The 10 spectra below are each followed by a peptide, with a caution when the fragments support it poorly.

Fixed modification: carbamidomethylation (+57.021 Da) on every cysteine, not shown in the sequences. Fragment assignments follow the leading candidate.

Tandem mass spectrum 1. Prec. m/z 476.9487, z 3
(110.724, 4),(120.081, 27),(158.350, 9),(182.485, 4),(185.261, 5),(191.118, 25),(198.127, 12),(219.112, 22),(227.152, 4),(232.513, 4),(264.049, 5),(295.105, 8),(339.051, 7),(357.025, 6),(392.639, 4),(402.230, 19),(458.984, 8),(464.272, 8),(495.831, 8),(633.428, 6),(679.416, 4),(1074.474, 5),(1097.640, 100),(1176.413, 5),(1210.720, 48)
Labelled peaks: [(464.272, "y8++"), (1097.640, "y10"), (1210.720, "y11"), (219.112, "b2"), (191.118, "a2"), (120.081, "Imm-F")]
Peptide matches:
1) AFIGLELVPGTRR [probable]

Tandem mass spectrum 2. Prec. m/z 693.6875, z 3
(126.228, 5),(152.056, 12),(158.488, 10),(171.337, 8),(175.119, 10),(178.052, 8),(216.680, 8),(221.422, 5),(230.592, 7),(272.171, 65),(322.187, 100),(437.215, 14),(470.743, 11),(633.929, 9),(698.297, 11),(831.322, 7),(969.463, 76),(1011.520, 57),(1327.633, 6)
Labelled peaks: [(175.119, "y1"), (272.171, "y2"), (969.463, "y8"), (470.743, "b8++"), (1011.520, "b9"), (698.297, "PEEQVD internal")]
Peptide matches:
1) KLEQQQANAVPEEQVDPR [probable]

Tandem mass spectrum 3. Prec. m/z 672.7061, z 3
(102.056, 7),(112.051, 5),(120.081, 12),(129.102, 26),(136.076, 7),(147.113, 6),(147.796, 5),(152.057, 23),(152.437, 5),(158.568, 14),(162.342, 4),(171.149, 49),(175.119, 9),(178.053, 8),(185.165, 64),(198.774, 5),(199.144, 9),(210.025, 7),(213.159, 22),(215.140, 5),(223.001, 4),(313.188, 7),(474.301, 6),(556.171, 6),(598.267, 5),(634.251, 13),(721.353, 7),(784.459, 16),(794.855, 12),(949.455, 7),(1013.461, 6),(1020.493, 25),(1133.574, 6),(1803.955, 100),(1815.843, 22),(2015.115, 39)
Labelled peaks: [(147.113, "y1"), (721.353, "y6"), (949.455, "y8"), (1020.493, "y9"), (1133.574, "y10"), (1803.955, "y17"), (213.159, "b2"), (784.459, "b8"), (129.102, "y1-H2O"), (185.165, "a2"), (171.149, "VV-CO internal"), (199.144, "VV internal"), (102.056, "Imm-E")]
Peptide matches:
1) LVGETGKVVLADINESMLK [probable]

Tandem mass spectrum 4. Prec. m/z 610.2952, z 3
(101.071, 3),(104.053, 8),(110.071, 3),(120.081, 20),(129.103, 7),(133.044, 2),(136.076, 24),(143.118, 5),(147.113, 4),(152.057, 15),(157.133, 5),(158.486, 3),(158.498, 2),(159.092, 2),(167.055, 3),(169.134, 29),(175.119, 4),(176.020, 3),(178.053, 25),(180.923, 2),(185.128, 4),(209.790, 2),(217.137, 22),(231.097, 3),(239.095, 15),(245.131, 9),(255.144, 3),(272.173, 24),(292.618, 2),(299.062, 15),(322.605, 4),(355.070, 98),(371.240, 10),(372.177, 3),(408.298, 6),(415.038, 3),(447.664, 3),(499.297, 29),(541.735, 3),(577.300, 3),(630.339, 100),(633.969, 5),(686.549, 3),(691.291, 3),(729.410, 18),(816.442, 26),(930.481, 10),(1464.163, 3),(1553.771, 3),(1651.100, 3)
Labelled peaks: [(175.119, "y1"), (272.173, "y2"), (371.240, "y3"), (499.297, "y4"), (630.339, "y5"), (729.410, "y6"), (816.442, "y7"), (930.481, "y8"), (245.131, "b2"), (255.144, "y2-NH3"), (217.137, "a2"), (231.097, "TE internal"), (101.071, "Imm-Q"), (104.053, "Imm-M"), (120.081, "Imm-F"), (136.076, "Imm-Y")]
Peptide matches:
1) LMTEFNYNSVMQVPR [secure]

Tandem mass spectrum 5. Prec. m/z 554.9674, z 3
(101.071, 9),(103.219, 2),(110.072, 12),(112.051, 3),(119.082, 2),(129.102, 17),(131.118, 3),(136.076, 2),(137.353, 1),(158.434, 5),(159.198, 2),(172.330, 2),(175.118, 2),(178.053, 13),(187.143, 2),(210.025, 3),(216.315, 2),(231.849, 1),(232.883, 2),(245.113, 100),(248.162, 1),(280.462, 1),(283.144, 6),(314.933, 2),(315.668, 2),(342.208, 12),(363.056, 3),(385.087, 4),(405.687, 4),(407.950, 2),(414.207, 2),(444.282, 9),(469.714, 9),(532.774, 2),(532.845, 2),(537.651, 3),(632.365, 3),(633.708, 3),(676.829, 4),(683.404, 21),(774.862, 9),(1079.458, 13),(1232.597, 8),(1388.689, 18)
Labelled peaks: [(248.162, "y2"), (444.282, "y4"), (683.404, "y7"), (342.208, "y7++"), (129.102, "y1-H2O"), (101.071, "Imm-Q")]
Peptide matches:
1) M[Oxidation]LKFSAASQPAAPVTK [uncertain]

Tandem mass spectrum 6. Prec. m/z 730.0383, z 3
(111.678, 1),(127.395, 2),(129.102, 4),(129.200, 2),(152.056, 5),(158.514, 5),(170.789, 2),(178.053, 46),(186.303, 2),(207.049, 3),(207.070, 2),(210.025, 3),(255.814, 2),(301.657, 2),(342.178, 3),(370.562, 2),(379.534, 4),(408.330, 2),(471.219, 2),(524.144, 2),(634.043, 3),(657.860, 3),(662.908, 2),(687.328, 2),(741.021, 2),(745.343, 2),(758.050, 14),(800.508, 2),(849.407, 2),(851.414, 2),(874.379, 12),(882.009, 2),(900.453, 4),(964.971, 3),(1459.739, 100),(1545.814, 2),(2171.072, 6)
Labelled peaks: [(657.860, "y11++"), (745.343, "b7"), (874.379, "b8"), (900.453, "b16++"), (129.102, "y1-H2O")]
Peptide matches:
1) RAVTDSDEPPVVRYDVQNK [uncertain]

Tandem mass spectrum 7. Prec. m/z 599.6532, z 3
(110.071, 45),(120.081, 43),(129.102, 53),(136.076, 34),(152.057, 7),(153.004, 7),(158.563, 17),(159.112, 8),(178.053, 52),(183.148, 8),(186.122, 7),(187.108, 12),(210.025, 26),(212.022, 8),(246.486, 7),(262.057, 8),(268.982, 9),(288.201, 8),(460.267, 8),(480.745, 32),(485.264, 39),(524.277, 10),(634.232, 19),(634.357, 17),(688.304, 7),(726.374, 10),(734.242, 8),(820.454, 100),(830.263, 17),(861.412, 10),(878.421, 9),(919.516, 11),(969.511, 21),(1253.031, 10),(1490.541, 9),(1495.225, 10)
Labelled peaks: [(634.357, "y5"), (820.454, "y7"), (919.516, "y8"), (460.267, "y8++"), (878.421, "b8"), (129.102, "y1-H2O"), (120.081, "Imm-F")]
Peptide matches:
1) ESGKDFTLVSVDLMKK [uncertain]

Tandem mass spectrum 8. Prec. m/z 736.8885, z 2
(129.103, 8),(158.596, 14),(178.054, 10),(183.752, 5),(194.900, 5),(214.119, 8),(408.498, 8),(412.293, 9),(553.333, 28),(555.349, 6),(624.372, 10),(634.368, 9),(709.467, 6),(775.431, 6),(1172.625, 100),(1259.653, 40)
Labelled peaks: [(775.431, "y7"), (1172.625, "y12"), (1259.653, "y13"), (214.119, "b2")]
Peptide matches:
1) VNSPGGSVTASEVIR [uncertain]

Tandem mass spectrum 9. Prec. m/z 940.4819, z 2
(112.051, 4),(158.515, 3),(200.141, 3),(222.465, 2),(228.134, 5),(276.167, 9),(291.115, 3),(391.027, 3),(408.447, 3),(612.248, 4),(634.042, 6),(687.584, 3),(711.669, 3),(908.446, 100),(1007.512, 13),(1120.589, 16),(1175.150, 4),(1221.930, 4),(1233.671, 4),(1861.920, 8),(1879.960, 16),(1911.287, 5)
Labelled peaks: [(276.167, "y2"), (908.446, "y8"), (1007.512, "y9"), (1120.589, "y10"), (1233.671, "y11"), (228.134, "b2"), (200.141, "a2"), (1879.960, "prec")]
Peptide matches:
1) QVNSSMILVPGSYLDTR [probable]

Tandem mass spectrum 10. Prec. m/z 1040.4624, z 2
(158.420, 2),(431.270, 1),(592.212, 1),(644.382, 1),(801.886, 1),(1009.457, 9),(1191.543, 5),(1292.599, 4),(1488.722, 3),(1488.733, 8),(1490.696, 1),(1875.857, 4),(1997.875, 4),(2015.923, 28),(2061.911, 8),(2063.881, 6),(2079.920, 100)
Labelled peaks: [(431.270, "y3"), (644.382, "y5"), (1191.543, "y10"), (1292.599, "y11"), (1488.722, "y13"), (801.886, "y14++"), (1875.857, "y17"), (2079.920, "prec")]
Peptide matches:
1) GM[Oxidation]GESNPVTGNTCDNVKQR [probable]

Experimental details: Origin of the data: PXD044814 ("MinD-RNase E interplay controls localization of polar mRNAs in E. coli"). The sample derives from Escherichia coli. The study asks which proteins localize E. coli mRNAs to the cell poles. Polar transcripts tagged with MS2 binding sites, or an untagged binding-site control, were expressed in a minicell-producing strain. Proteins bound to MS2-GFP were pulled down from purified minicells with anti-GFP and identified by LC-MS/MS. The digestion used trypsin. MS used: Q Exactive Plus. Fragment m/z values are singly charged equivalents where a charge could be assigned, and as recorded otherwise.